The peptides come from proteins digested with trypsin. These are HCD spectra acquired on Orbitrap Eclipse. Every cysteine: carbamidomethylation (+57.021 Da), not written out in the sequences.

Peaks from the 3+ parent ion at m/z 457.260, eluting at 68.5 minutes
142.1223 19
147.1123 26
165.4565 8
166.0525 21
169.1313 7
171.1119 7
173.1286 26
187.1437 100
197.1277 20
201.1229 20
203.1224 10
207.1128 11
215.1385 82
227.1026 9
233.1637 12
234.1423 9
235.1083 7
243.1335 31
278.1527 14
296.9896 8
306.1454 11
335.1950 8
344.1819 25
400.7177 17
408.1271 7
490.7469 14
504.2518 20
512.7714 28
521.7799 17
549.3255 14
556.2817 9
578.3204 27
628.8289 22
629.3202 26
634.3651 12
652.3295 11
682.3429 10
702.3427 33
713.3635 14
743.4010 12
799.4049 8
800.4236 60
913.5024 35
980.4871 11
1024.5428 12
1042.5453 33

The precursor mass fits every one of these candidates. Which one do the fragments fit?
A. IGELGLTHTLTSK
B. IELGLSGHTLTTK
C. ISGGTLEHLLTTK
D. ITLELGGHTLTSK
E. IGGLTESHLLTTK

(D)

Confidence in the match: 99%
Fragment assignments: y1 (147.1123) | y2 (234.1423) | y3 (335.1950) | y5 (549.3255) | y7 (743.4010) | y8 (800.4236) | y8^2 (400.7177) | y9 (913.5024) | y10 (1042.5453) | y10^2 (521.7799) | y11^2 (578.3204) | b2 (215.1385) | y10-H2O (1024.5428) | y10-H2O^2 (512.7714) | b2-H2O (197.1277) | a2 (187.1437) | int LG (171.1119) | int LE (243.1335) | int TLE (344.1819)